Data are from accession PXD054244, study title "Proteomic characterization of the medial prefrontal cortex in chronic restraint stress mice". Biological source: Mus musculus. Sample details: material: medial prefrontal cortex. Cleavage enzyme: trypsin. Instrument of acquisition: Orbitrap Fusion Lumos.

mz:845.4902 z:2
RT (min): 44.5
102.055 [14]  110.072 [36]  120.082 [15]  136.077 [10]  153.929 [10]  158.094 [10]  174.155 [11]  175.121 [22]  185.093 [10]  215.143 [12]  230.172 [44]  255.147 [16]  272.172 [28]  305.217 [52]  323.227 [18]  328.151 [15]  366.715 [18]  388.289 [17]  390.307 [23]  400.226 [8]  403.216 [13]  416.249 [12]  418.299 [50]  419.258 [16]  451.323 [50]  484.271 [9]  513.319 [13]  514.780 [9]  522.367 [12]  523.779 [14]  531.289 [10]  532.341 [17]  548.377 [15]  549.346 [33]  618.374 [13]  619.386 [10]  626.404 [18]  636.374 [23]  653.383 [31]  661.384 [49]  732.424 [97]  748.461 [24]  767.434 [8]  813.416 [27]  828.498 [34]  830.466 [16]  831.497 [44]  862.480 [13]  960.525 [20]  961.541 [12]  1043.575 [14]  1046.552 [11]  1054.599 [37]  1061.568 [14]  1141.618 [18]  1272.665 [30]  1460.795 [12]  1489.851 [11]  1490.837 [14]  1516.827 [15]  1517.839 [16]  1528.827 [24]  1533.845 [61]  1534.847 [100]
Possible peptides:
1. [TMTpro]-LMSPETTLLQPR | 90%
Elemental formula: C68[13C]7H129N17[15N]2O22S; Calculated mass: 1688.9456 Da; Error: +12.0 ppm; Share of listed intensity explained: 32%; Cleavages seen: 9 of 11; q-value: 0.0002; Precursor neutral mass: 1688.966 Da; Order not fixed by the main ion series: P4-E5
Peak identities: cleaved tag 305.217, b1 418.299, y9 1054.599, y7 828.498, b2 549.346, y11 1272.665, y2 272.172, b3 636.374, a1 390.307, y1 175.121, y10 1141.618, y5 626.404, y2-NH3 255.147, int. PET 328.151, immonium E 102.055, y4 513.319, b5 862.480, b3-H2O 618.374, b7-H2O 1046.552, y1-NH3 158.094, y3 400.226
Another precursor seems to contribute: [TMTpro]-NLEAVETLGSTSTIC[Carbamidomethyl]SDK[TMTpro] (3+), giving y1 451.323, b2 532.341, y3 653.383, b3 661.384, b4 732.424, y4 813.416, b5 831.497